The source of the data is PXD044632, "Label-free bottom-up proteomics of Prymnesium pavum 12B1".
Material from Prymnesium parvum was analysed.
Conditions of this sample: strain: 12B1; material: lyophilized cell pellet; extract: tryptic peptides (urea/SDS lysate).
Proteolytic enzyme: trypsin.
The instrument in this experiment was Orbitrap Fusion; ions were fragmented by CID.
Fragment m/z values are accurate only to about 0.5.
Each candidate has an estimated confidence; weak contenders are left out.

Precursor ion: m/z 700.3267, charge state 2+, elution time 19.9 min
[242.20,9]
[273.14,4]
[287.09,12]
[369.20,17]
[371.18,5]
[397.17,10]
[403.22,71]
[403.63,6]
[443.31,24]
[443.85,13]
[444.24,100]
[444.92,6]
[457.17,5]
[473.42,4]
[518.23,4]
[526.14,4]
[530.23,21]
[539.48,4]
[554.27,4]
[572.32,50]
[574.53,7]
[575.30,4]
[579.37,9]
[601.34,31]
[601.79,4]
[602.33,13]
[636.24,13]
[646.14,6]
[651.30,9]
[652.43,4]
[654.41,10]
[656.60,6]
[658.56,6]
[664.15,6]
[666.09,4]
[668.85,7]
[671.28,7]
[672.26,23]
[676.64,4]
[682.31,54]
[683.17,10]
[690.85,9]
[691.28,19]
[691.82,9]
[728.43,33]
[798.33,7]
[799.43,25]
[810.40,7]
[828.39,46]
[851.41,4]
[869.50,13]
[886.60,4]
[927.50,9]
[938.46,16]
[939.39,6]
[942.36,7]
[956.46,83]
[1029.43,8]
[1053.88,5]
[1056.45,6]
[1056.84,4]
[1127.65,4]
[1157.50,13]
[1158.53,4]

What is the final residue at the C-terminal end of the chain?
R = arginine.

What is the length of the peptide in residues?
Residues: 14.

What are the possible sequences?
GSQAEQAGVQPGDR [firm, 99%]

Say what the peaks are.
[(444.24, "y4"), (554.27, "y5-H2O"), (572.32, "y5"), (601.34, "b6"), (654.41, "y6-NH3 or b7-H2O"), (671.28, "y6"), (672.26, "b7"), (691.28, "parent-H2O++"), (728.43, "y7"), (799.43, "y8"), (810.40, "b9-H2O"), (828.39, "b9"), (927.50, "y9"), (938.46, "b10-H2O"), (956.46, "b10"), (1056.45, "y10"), (1127.65, "y11")]

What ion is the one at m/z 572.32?
m/z 572.32 is labelled y5, which refers to the last 5 residues (QPGDR), charge 1+.

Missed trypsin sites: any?
No, none.

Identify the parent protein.
PDZ domain-containing protein (AB1Y20_010309, A0AB34K717), residues 81 to 94.